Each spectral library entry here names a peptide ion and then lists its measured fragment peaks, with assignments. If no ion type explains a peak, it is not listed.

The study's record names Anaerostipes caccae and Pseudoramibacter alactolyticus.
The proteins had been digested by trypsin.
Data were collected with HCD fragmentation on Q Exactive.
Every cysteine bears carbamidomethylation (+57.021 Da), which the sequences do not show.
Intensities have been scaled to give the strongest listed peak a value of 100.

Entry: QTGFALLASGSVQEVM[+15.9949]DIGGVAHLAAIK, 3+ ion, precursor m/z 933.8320
212.103 [14%] "b2-H2O"
228.134 [11%] "int(VQ)"
230.114 [33%] "b2"
258.108 [18%] "int(QE)"
260.196 [9%] "y2"
306.145 [12%] "int(TGF)"
331.232 [17%] "y3"
357.176 [10%] "int(VQE)"
377.181 [14%] "int(TGFA)"
402.272 [20%] "y4"
417.175 [49%] "b4-NH3"
487.240 [12%] "b5-H2O"
488.213 [72%] "b5-NH3"
505.240 [15%] "b5"
515.352 [17%] "y5"
525.329 [10%] "y11++"
600.317 [24%] "b6-H2O"
601.299 [38%] "b6-NH3"
618.325 [13%] "b6"
652.413 [23%] "y6"
713.399 [20%] "b7-H2O"
714.393 [15%] "b7-NH3"
723.453 [30%] "y7"
784.435 [12%] "b8-H2O"
785.427 [10%] "b8-NH3"
802.447 [10%] "b8"
871.460 [12%] "b9-H2O"
879.540 [22%] "y9"
936.563 [100%] "y10"
999.510 [16%] "y20++"
1003.036 [10%] "y21-CH4SO++"
1015.517 [11%] "b11-H2O"
1035.041 [40%] "y21++"
1049.651 [42%] "y11"
1091.584 [27%] "y22++"
1114.587 [16%] "b12-H2O"
1164.678 [39%] "y12"
1247.718 [30%] "y13-CH4SO"
1311.706 [53%] "y13"
1346.772 [12%] "y14-CH4SO"
1372.690 [10%] "b14-NH3"
1410.773 [29%] "y14"
1539.826 [25%] "y15"
1667.862 [26%] "y16"
ID confidence: 99%

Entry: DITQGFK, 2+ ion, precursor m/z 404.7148
74.061 [9%] "immonium T"
84.045 [2%] "immonium Q-NH3"
84.081 [10%] "immonium K-NH3"
86.097 [36%] "immonium L/I"
88.040 [8%] "a1"
101.071 [3%] "immonium Q"
120.081 [8%] "immonium F"
129.102 [14%] "y1-H2O"
130.086 [6%] "y1-NH3"
147.113 [13%] "y1"
186.088 [1%] "int(QG)"
201.123 [100%] "a2"
229.119 [8%] "b2"
230.113 [6%] "int(TQ)"
276.171 [1%] "y2-H2O"
287.135 [7%] "int(TQG)"
294.182 [4%] "y2"
333.156 [2%] "int(QGF)"
351.203 [16%] "y3"
395.710 [1%] "p-H2O++"
434.201 [1%] "int(TQGF)"
461.250 [1%] "y4-H2O"
462.237 [5%] "y4-NH3"
479.262 [3%] "y4"
562.296 [2%] "y5-H2O"
580.309 [36%] "y5"
ID confidence: 99%